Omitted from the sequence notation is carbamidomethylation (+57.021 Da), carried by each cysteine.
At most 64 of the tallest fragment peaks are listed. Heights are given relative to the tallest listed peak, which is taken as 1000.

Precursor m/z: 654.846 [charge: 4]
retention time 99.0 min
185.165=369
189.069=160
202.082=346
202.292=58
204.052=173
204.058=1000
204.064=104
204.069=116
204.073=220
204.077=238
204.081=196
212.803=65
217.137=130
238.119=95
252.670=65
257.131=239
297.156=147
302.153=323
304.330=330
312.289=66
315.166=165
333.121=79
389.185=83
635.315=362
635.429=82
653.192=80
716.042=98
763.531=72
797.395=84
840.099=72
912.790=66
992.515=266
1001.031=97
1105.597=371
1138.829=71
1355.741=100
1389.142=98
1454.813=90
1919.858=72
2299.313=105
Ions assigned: 1105.597 (y9+); 635.315 (y5+); 202.082 (b2+); 302.153 (internal-IGM); 992.515 (y8+); 315.166 (b3+); 297.156 (b3-H2O+); 1355.741 (y11+); 1001.031 (y17++); 1454.813 (y12+); 389.185 (internal-SIGM)
ID: NSIGMIVSSSWVHILTQKPSFER
Certainty: 0.90
Close rivals: none found
Molecular formula: C117H186N32O34S
Bonds covered: 8 of 22
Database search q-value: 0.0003
Precursor neutral mass: 2615.355 Da

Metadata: Peptides were produced with trypsin as the protease. The spectra were recorded on Q Exactive.